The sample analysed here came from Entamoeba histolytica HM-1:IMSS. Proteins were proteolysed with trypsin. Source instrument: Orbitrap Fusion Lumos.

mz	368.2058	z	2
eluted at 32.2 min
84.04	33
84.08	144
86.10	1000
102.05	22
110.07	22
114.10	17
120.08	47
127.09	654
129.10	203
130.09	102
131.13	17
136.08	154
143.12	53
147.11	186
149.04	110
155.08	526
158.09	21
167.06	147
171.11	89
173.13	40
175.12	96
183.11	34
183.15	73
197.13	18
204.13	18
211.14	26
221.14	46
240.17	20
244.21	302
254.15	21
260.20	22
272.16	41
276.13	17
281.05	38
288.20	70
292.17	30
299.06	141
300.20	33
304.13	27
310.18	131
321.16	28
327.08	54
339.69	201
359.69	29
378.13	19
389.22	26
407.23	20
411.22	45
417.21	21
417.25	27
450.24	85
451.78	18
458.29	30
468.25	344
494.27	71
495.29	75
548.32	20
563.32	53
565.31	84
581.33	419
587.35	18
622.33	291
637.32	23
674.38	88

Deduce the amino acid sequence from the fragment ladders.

The precursor, m/z 368.2058 with charge state 2+, has neutral mass 734.397 Da.

y ladder (C-terminus first), start = water + proton (19.018):
y1 147.11: +128.09 = K
y2 310.18: +163.07 = Y
y3 411.22: +101.04 = T
y4 468.25: +57.03 = G
y5 581.33: +113.08 = L/I
What remains between the final y ion and the whole peptide (MH+)? 154.07 = perhaps G + P (order unknown)

Result: <gap 154.07>LGTYK, incomplete where a mass is shown. Leu and Ile weigh the same, so both are written L.

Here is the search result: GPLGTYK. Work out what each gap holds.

GP weighs 154.074, for the gap of 154.07.
The whole peptide comes to 734.396 Da, against 734.397 measured.

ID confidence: 99%
Fragment annotation:
mz,ion
147.11,y1 +K
310.18,y2 +Y
411.22,y3 +T
468.25,y4 +G
581.33,y5 +L
339.69,y6 2+ +P
155.08,b2 +GP
129.10,y1-H2O
130.09,y1-NH3
292.17,y2-H2O
450.24,y4-H2O
563.32,y5-H2O
127.09,a2
240.17,a3
359.69,parent-NH3 2+
143.12,internal-LG-CO
171.11,internal-LG
183.15,internal-PL-CO
211.14,internal-PL
254.15,internal-LGT-H2O
272.16,internal-LGT
84.08,immonium K-NH3
86.10,immonium L/I
136.08,immonium Y